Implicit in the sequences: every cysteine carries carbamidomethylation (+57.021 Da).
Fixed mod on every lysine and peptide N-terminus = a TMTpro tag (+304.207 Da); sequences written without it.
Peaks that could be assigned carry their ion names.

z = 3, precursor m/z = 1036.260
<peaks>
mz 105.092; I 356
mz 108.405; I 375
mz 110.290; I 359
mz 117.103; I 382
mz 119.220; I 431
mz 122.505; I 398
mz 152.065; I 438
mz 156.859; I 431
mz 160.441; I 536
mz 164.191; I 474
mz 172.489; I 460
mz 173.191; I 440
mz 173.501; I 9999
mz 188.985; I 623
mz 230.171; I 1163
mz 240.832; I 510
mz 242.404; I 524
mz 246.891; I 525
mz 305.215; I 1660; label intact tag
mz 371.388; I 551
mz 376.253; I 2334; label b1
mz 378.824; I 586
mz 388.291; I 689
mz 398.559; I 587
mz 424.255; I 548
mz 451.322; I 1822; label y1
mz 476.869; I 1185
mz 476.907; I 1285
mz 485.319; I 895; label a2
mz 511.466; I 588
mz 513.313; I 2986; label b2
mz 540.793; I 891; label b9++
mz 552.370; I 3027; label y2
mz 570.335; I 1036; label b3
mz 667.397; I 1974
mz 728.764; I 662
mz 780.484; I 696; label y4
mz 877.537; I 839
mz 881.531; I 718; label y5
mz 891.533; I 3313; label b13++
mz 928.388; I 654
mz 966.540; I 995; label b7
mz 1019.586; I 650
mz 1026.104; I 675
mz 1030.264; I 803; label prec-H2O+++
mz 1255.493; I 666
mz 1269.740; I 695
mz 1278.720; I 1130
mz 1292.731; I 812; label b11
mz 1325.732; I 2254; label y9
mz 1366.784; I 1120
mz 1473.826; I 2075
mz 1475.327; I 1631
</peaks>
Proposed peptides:
  AHGPGLEGGLVGKPAEFTIDTK (99%)
Modifications: only the fixed ones; Chemical formula: C122[13C]21H231N29[15N]6O40; Monoisotopic mass: 3105.7644 Da; Explained intensity: 39%; Bond coverage: 11 of 21; Taxon: Mus musculus; Precursor neutral mass: 3105.758 Da; Stretches of unproven order: P4-E7, L10-V11, G12-K13, P14-F17, I19-D20

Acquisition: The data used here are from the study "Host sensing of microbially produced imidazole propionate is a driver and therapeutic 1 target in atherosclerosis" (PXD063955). Organism(s): Mus musculus. Cleavage enzyme: trypsin. Instrument = Orbitrap Fusion; fragmentation = HCD.